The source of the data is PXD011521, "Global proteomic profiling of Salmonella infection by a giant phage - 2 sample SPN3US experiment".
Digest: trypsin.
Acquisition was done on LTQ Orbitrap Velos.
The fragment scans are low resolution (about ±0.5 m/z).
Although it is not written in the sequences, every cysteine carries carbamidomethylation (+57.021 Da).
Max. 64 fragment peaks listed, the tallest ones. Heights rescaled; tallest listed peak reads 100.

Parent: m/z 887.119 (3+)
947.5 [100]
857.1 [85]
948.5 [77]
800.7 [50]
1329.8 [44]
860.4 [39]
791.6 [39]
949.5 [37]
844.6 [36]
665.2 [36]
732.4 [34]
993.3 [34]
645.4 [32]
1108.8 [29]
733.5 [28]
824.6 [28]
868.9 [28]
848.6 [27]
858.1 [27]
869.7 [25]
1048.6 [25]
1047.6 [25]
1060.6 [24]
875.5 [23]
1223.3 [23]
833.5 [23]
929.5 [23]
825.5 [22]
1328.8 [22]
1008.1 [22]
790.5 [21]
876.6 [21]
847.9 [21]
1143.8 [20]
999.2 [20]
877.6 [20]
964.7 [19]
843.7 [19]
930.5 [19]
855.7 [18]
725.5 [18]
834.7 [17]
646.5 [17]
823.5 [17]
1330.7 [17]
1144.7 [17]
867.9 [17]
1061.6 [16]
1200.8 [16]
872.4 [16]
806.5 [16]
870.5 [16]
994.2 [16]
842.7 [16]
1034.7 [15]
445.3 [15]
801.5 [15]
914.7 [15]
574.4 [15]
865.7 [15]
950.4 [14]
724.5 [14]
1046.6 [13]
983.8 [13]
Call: TLGTAACPPYHIAFVIGGTSAEANLK
Chance of being right: 99%
Alternatives: n/a
Molecular formula: C119H187N31O36S | Monoisotopic mass: 2658.3476 Da | Precursor neutral mass: 2658.335 Da | Order not shown by the fragments: T1-L2, G3-A5, A6-C7, P8-V15, L25-K26
Fragment ions:
y10 947.5
b16++ 857.1
y10 M+1 948.5
b15++ 800.7
b15-H2O++ 791.6
y7 732.4
y19++ 993.3
y6 645.4
y21++ 1108.8
y11 1060.6
y24++ 1223.3
y8 833.5
y10-H2O 929.5
b20++ 1008.1
b23++ 1143.8
b20-H2O++ 999.2
b19++ 964.7
y6 M+1 646.5
y11 M+1 1061.6
b24++ 1200.8
b21-H2O++ 1034.7
y4 445.3
y5 574.4